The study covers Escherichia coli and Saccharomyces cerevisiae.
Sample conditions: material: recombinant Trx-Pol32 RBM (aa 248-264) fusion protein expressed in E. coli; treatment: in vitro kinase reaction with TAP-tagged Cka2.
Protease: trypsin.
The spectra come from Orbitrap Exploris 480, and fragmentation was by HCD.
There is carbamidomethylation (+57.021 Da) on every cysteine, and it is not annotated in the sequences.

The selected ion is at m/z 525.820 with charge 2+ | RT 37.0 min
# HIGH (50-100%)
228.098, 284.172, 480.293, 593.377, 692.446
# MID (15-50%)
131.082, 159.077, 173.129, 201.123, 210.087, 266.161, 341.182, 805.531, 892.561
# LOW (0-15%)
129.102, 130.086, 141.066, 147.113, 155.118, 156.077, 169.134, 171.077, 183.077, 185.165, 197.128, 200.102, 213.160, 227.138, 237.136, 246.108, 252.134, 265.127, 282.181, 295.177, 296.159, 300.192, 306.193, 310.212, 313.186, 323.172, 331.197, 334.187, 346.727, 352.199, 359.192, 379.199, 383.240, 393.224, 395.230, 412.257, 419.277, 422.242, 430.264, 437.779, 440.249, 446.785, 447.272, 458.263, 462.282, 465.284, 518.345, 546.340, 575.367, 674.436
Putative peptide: GTSLVLPVHK (high, 99%)
Formula: C48H83N13O13
Matched intensity: 83%
Protein: UPF0047 protein YjbQ (yjbQ, P0AF49)
Residues: 97-106
Species: Escherichia coli
Stretches of unproven order: G1-T2
Explained peaks: 147.11 y1 | 284.17 y2 | 383.24 y3 | 480.29 y4 | 593.38 y5 | 692.45 y6 | 346.73 y6++ | 805.53 y7 | 892.56 y8 | 446.79 y8++ | 159.08 b2 | 246.11 b3 | 359.19 b4 | 458.26 b5 | 129.10 y1-H2O | 130.09 y1-NH3 | 266.16 y2-H2O | 462.28 y4-H2O | 437.78 y8-H2O++ | 141.07 b2-H2O | 228.10 b3-H2O | 341.18 b4-H2O | 440.25 b5-H2O | 131.08 a2 | 331.20 a4 | 430.26 a5 | 169.13 int(PV-CO) | 173.13 int(SL-CO) | 185.17 int(LV-CO) | 197.13 int(PV) | 201.12 int(SL) | 213.16 int(LV) | 237.14 int(VH) | 282.18 int(SLV-H2O) | 300.19 int(SLV) | 310.21 int(VLP) | 334.19 int(PVH) | 447.27 int(LPVH)